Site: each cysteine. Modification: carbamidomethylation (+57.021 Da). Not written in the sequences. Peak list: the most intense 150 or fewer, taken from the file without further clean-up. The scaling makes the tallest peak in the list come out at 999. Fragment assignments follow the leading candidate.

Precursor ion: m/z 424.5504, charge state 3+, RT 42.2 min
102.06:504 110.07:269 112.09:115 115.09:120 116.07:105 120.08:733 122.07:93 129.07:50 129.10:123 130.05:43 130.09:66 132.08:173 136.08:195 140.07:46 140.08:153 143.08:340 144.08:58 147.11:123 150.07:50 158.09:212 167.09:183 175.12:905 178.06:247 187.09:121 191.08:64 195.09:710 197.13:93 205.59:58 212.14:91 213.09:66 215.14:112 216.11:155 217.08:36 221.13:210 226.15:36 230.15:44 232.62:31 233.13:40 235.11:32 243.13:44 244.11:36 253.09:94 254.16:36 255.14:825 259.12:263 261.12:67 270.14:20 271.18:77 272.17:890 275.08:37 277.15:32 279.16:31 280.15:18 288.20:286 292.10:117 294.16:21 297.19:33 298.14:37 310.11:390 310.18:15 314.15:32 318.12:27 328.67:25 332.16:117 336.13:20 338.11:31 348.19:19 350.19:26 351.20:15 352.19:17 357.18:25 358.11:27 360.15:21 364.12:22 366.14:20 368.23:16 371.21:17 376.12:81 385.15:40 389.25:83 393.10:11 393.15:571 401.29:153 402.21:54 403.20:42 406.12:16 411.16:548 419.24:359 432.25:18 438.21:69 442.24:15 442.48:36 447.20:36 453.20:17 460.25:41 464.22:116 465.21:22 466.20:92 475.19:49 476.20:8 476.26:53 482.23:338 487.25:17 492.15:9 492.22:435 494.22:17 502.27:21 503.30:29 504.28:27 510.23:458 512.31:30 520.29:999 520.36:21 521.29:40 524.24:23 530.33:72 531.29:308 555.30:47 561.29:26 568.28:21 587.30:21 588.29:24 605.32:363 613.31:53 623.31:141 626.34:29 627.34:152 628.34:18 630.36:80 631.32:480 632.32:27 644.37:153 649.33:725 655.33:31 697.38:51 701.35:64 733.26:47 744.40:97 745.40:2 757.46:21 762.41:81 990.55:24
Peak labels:
ion	m/z
y1 +R	175.12
y2 +P	272.17
y3 +F	419.24
y4 +T	520.29
y5 +E	649.33
y6 +L	762.41
b2 +GH	195.09
b3 +D	310.11
b4 +T	411.16
b5 +V	510.23
b6 +L	623.31
y1-NH3	158.09
y2-H2O	254.16
y2-NH3	255.14
y3-NH3	402.21
y4-H2O	502.27
y5-H2O	631.32
y6-H2O	744.40
b3-H2O	292.10
b4-H2O	393.15
b5-H2O	492.22
a2	167.09
a5	482.23
int(LE-CO)	215.14
int(DT)	217.08
int(LE)	243.13
int(HD)	253.09
immonium E	102.06
immonium H	110.07
immonium R-NH3	112.09
immonium F	120.08
y4 isotope	521.29
y5-H2O isotope	632.32
y6-H2O isotope	745.40
Match: GHDTVLETFPR
Conf.: firm, 99%
Modified residues: none | Theoretical neutral mass: 1270.6306 Da | Precursor mass error: -1.0 ppm | Matched intensity: 61% | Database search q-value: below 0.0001 | Protein match: PPM-type phosphatase domain-containing protein (HMPREF9195_01703, A0AA87NQ92) | Protein positions: 315-325 | Observed mass: 1270.629 Da | Residues whose order the peaks leave open: G1-H2
Probably co-isolated: KPYAAVNEILR [z=3] - b2 226.15, y2 288.20, y3 401.29, b4 460.25, y4 530.33, b5 531.29, b6 630.36, y5 644.37

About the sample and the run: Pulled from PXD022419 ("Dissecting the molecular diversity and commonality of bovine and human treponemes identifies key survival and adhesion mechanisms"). Digestion enzyme: trypsin. Instrument for these spectra: Q Exactive.